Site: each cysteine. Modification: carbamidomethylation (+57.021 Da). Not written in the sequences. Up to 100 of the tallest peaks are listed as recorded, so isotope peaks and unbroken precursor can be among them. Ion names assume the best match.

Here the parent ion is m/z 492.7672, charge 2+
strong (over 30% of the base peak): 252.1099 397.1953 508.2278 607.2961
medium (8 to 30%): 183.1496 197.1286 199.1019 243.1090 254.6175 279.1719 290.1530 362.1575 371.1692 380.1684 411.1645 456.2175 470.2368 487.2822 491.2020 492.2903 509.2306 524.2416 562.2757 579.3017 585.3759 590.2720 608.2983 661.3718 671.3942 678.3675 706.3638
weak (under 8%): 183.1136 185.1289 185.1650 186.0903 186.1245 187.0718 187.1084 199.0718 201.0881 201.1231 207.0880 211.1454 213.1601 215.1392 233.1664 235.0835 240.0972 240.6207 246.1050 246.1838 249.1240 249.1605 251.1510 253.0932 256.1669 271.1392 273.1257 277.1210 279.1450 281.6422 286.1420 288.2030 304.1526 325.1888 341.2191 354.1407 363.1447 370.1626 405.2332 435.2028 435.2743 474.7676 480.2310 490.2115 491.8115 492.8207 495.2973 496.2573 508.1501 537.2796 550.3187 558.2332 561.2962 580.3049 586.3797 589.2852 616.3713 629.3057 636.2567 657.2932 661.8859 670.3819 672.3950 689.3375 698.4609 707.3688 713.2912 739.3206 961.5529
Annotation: 279.1719 y2+ +LF; 252.1099 b2+ +HN; 380.1684 b3+ +Q; 508.2278 b4+ +Q; 254.6175 b4++; 607.2961 b5+ +V; 304.1526 b5++; 706.3638 b6+ +V; 235.0835 b2-NH3+; 362.1575 b3-H2O+; 363.1447 b3-NH3+; 246.1050 b4-NH3++; 589.2852 b5-H2O+; 590.2720 b5-NH3+; 689.3375 b6-NH3+; 480.2310 a4+; 579.3017 a5+; 678.3675 a6+; 185.1650 internal VL-CO; 213.1601 internal VL; 243.1090 internal NQ; 371.1692 internal NQQ; 470.2368 internal NQQV; 509.2306 b4+ isotope; 580.3049 a5+ isotope; 608.2983 b5+ isotope; 707.3688 b6+ isotope
Proposed peptide: HNQQVVLF [90%]
Monoisotopic mass: 983.5189 Da
Precursor mass error: +1.0 ppm
Share of listed intensity explained: 56%
Cleavages seen: 5 of 7
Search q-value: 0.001
Peptide ends: one end was not made by the enzyme
Order taken from the database: H1-N2, L7-F8

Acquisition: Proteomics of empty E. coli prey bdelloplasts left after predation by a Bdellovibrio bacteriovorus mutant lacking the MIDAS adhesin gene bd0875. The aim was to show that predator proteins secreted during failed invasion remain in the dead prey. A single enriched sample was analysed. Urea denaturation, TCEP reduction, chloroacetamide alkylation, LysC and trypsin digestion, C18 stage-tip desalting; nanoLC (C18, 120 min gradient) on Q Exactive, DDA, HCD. Sample details: organism: Escherichia coli prey with Bdellovibrio bacteriovorus predator; strain: B. bacteriovorus HD100 Δbd0875 on E. coli S17-1; material: empty bdelloplasts enriched by Percoll gradient; genotype: predator deletion of bd0875 (MIDAS adhesin). Protease for the digest: trypsin. MS instrument: Q Exactive | fragmentation: HCD.